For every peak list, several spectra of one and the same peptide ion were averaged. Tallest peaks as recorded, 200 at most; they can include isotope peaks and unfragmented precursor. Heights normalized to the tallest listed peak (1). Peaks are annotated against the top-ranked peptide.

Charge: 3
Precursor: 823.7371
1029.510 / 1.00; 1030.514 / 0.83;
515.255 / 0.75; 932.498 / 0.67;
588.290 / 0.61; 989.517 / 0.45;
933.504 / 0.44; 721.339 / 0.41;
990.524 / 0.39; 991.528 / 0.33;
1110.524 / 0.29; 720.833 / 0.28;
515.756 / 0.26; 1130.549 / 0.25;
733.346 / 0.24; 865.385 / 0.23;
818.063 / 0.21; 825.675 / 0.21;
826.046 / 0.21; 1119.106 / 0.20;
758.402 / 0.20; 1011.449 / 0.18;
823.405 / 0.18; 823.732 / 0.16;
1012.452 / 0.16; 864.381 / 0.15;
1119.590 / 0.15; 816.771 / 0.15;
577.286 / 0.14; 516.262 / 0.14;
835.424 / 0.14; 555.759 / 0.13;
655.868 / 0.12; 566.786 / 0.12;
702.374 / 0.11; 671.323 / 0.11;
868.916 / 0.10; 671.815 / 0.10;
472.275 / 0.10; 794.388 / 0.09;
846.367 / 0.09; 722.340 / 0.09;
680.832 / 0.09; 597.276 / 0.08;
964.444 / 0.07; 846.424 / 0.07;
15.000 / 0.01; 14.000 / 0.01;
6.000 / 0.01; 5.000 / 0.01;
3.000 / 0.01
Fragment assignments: 588.29: y6, 758.40: y8, 1029.51: y11, 515.26: y11++, 1130.55: y12, 868.92: y17++, 733.35: b6, 864.38: b7, 1011.45: b8, 1110.52: b9, 671.32: y14-H2O++, 671.82: y14-NH3++, 721.34: y15-NH3++, 794.39: y16-H2O++, 846.37: b7-H2O, 818.06: p-NH3+++, 823.73: p+++, 515.76: y11++ 13C, 516.26: y11++ 13C2, 1012.45: b8 13C, 1030.51: y11 13C
Proposed peptides:
1. FESIQQMFVTQTPSSGIGPEASK, 0.90
Chemical formula: C108H169N27O37S; Bonds covered: 8 of 22; Stretches of unproven order: F1-Q6, T10-Q11, P13-S15, G16-I17, G18-K23

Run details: This one is from Zea mays. Note that fragmentation was by CID.